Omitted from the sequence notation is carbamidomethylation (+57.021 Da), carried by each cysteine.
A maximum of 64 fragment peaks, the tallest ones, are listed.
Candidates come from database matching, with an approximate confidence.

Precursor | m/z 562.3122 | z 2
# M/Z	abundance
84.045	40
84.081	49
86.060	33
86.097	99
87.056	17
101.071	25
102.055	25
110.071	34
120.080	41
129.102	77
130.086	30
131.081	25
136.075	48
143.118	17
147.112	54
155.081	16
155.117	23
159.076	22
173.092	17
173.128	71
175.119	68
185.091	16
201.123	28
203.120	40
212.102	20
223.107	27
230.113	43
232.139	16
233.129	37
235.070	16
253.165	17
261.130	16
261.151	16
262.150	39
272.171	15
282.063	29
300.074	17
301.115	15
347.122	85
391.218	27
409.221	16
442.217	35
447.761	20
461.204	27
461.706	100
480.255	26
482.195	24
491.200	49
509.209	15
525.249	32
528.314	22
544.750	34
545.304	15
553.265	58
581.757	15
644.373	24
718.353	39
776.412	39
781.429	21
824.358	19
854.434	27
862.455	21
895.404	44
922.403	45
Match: TQIHVN(+0.98)GVVR (0.85)
Molecular formula: C48H82N16O15
Intensity explained: 22%
Cleavages seen: 5 of 9
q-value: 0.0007
Order not fixed by the main ion series: T1-Q2, N6-V9
Ions assigned: 84.045 (imm(Q-NH3)); 86.097 (imm(L/I)); 101.071 (imm(Q)); 110.071 (imm(H)); 175.119 (y(1)); 212.102 (b(2)-H2O); 230.113 (b(2)); 391.218 (y(7)²⁺); 447.761 (y(8)²⁺); 480.255 (b(4)); 545.304 (y(5)); 644.373 (y(6)); 781.429 (y(7))

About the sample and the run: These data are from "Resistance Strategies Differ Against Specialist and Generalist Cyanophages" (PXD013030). The sample: organism: Synechococcus; treatment: cyanophage infection. The digesting enzyme was trypsin. The mass spectrometer used was Q Exactive, with HCD as the fragmentation method.